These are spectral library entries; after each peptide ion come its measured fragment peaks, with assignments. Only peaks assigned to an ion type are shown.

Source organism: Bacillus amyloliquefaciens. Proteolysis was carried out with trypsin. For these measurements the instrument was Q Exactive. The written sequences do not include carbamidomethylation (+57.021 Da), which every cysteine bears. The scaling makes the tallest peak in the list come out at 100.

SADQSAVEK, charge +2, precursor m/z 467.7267
101.071 11 Imm-Q
129.102 87 y1-H2O
130.087 33 y1-NH3
131.082 100 a2
147.113 45 y1
159.077 54 b2
211.107 7 internal VE-H2O
229.118 5 internal VE
244.092 12 internal DQ
258.145 18 y2-H2O
276.156 19 y2
375.224 5 y3
384.151 12 b4-H2O
402.161 10 b4
446.262 9 y4
533.294 26 y5
644.328 18 y6-NH3
661.351 12 y6
776.378 49 y7
Reliability: 99%

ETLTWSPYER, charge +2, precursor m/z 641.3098
102.056 11 a1
136.076 27 Imm-Y
157.097 4 internal SP-CO
159.091 25 Imm-W
167.082 5 internal SP-H2O
175.119 34 y1
185.092 17 internal SP
187.144 15 internal TL-CO
197.130 5 internal TL-H2O
203.104 17 a2
213.087 52 b2-H2O
215.139 19 internal TL
231.097 25 b2
260.140 5 internal TW-CO
288.136 5 internal TW
326.171 19 b3-H2O
427.218 15 b4-H2O
547.250 17 y4-NH3
564.277 59 y4
634.286 4 y5-NH3
651.310 100 y5
837.389 87 y6
938.434 69 y7
1051.518 23 y8
Reliability: 99%

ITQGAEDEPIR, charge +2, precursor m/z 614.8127
101.072 19 Imm-Q
102.056 5 Imm-E
129.066 4 internal GA
175.120 24 y1
186.088 6 internal QG
187.145 28 a2
197.129 10 b2-H2O
212.104 5 internal TQ-H2O
215.140 15 b2
230.114 14 internal TQ
245.076 4 internal ED
325.189 4 b3-H2O
368.230 10 y3-NH3
385.257 33 y3
498.742 29 y9-H2O++
514.301 36 y4
629.326 24 y5
740.361 4 y6-H2O
758.373 22 y6
829.403 15 y7
886.429 100 y8
997.458 21 y9-NH3
1014.489 34 y9
1115.524 14 y10
Reliability: 99%

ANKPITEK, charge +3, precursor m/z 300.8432
102.055 10 Imm-E
129.103 100 y1-H2O
130.087 34 y1-NH3
147.113 49 y1
158.092 13 a2
186.087 9 b2
254.150 9 b5-NH3++
258.145 14 y2-H2O
276.156 10 y2
312.192 9 internal PIT
377.204 38 y3
411.237 9 b4
587.341 41 y5
Reliability: 99%

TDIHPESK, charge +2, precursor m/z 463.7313
110.072 96 Imm-H
129.102 53 y1-H2O
130.086 20 y1-NH3
147.113 22 y1
189.087 16 a2
216.134 10 y2-H2O
217.082 34 b2
234.145 56 y2
299.153 13 y5++
314.135 11 internal PES
345.177 10 y3-H2O
366.177 10 internal DIH
439.230 14 a4
460.240 100 y4
467.225 18 b4
579.287 24 y5-H2O
597.299 22 y5
710.379 11 y6
Reliability: 99%